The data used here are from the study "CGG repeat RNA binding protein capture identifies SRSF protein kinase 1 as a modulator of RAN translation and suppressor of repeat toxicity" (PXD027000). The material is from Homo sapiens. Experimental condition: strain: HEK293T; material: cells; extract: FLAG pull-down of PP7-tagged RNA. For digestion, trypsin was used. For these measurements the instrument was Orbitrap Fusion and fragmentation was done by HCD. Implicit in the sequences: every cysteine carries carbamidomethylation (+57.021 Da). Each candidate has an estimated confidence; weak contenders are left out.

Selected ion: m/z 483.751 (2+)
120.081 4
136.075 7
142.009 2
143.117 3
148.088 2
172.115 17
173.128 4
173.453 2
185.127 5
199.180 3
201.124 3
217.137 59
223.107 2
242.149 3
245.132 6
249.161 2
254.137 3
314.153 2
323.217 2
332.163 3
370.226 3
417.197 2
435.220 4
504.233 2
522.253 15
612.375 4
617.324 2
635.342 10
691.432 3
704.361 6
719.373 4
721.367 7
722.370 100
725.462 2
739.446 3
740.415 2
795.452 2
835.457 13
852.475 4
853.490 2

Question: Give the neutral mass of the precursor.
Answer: 965.487 Da, which is the difference m/z − 1.00728 multiplied by 2.

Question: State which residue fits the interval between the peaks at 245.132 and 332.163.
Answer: The spacing comes out at 87.031. That corresponds to serine (S), residue mass 87.032.

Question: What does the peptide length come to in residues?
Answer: The peptide has 8 residues.

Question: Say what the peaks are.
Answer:
mz,ion
722.370,y(6)
217.137,a(2)
522.253,y(4)
835.457,y(7)
635.342,y(5)
136.075,Y immonium
704.361,y(6)-H2O
245.132,b(2)
185.127,y(1)
435.220,y(3)
173.128,internal-IS-CO
201.124,internal-IS
332.163,b(3)
314.153,b(3)-H2O
617.324,y(5)-H2O

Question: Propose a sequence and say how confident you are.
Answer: MISLSYSR(+10)
Assignment confidence: secure

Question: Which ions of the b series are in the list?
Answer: b2 and b3.

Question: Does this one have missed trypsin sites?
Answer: No, none.

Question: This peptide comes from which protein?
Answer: 26S proteasome non-ATPase regulatory subunit 3 (PSMD3, O43242), residues 409 to 416.

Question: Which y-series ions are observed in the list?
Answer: y1, y3, y4, y5, y6 and y7.